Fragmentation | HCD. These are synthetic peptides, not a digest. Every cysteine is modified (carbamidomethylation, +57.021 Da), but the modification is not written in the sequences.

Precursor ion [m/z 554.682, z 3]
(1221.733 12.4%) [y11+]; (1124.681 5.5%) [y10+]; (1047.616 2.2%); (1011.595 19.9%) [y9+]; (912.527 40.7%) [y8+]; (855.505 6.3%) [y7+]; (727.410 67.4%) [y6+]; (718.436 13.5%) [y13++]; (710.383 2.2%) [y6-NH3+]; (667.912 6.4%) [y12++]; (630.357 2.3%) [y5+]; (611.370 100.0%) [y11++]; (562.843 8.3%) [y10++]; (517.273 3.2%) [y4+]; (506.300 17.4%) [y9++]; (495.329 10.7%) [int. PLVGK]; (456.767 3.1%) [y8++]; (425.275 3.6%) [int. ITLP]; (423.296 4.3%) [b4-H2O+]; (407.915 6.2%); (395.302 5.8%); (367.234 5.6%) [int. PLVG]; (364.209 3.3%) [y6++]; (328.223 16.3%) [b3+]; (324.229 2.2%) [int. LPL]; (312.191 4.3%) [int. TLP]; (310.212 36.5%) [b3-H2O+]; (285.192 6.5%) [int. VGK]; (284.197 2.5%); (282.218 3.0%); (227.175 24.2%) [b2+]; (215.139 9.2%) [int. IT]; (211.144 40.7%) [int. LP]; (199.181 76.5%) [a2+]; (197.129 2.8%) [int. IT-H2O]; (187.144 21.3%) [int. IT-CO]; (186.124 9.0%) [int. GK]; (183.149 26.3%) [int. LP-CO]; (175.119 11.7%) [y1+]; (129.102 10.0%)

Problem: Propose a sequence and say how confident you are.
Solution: LITLPLVGKPLNLDR
Confidence: almost certain

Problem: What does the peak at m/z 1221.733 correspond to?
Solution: m/z 1221.733 = y11+; the last 11 residues (PLVGKPLNLDR), charge 1+.